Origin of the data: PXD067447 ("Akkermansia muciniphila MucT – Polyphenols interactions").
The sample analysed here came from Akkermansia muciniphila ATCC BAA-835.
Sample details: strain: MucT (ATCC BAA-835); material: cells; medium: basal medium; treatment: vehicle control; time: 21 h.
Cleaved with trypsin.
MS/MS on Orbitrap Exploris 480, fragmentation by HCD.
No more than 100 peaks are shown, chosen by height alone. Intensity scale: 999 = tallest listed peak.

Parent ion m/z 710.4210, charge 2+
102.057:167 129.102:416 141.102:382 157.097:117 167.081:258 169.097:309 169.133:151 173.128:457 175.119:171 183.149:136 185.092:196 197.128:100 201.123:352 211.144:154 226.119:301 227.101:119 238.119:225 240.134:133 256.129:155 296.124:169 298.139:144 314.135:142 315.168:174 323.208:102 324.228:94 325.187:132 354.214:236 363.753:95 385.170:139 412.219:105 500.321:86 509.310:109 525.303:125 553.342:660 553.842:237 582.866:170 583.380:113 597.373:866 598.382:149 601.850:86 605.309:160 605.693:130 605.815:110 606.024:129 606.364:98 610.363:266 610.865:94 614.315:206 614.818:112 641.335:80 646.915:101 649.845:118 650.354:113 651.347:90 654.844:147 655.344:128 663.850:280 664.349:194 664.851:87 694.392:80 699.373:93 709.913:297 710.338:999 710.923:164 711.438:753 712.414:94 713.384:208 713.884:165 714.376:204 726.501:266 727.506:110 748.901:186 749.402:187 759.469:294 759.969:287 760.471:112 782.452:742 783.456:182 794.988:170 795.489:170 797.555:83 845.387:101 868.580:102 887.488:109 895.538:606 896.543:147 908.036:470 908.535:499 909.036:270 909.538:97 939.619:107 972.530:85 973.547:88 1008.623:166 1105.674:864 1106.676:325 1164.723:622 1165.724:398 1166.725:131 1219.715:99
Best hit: SLNPLLANPPKGAK
ID confidence: 99%
Not ruled out: none close
Formula: C64H110N18O18 | Explained intensity: 37% | Bond coverage: 8 of 13 | Protein: Ribonuclease R (rnr, B2UQL2) | Position in protein: 587-600 | Protein's organism: Akkermansia muciniphila | Order taken from the database: S1-L2, A7-N8, P10-G12, A13-K14
Marked peaks:
y1-18 129.102
a2 173.128
b2 201.123
b3-17 298.139
b3 315.168
int(PPK) 323.208
int(PLL) 324.228
int(LNP) 325.187
int(PKGA) 354.214
b4 412.219
y5 500.321
int(PLLAN) 509.310
b5 525.303
y11(2+) 553.342
y11(2+) iso1 553.842
y6 597.373
y6 iso1 598.382
b12(2+) 601.850
int(PLLANP) 606.364
y12(2+) 610.363
y12(2+) iso1 610.865
y7-17 694.392
y8 782.452
y8 iso1 783.456
y9 895.538
y9 iso1 896.543
y10 1008.623
y11 1105.674
y11 iso1 1106.676
y12 1219.715